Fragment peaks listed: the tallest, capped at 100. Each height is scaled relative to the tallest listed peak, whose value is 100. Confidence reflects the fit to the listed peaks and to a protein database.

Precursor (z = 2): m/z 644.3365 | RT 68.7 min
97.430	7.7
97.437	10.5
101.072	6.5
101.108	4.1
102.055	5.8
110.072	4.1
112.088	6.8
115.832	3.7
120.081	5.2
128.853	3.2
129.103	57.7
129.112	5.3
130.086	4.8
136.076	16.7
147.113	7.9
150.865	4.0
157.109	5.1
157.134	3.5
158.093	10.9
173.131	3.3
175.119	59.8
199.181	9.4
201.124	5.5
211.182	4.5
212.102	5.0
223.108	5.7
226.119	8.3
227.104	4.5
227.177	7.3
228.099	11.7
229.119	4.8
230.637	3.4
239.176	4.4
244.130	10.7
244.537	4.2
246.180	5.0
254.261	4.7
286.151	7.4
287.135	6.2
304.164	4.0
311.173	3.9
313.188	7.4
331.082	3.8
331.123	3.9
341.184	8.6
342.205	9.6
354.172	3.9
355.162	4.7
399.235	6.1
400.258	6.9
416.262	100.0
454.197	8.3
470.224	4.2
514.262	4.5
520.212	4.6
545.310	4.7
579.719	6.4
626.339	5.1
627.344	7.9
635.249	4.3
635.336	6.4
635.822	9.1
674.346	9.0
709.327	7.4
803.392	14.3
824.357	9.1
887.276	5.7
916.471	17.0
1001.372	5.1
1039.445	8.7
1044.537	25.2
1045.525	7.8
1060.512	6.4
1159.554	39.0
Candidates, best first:
1. KDGALEEQIER (confidence 99%)
Mass error: +9.2 ppm | Share of listed intensity explained: 40% | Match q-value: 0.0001 | Species: Mus musculus | Residues whose order the peaks leave open: G3-A4, Q8-I9
Labelled peaks:
175.119  y1
1159.554  y10
1044.537  y9
916.471  y7
803.392  y6
158.093  y1-NH3
244.130  b2
635.822  p-NH3 2+
674.346  y5
226.119  b2-H2O
286.151  y2-H2O
112.088  Imm-R-NH3
101.072  Imm-Q
635.336  p-H2O 2+
287.135  y2-NH3
399.235  y3-H2O
102.055  Imm-E
129.112  Imm-R
157.109  y1-H2O
545.310  y4
355.162  b4-NH3
227.104  b2-NH3
514.262  y9-NH3 2+
101.108  a1
304.164  y2
354.172  b4-H2O

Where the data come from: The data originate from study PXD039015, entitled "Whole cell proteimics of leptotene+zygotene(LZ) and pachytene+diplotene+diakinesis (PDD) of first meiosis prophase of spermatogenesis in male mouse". The sample was sourced from Mus musculus. Protein digestion was performed with trypsin. Measured on Q Exactive Plus (HCD).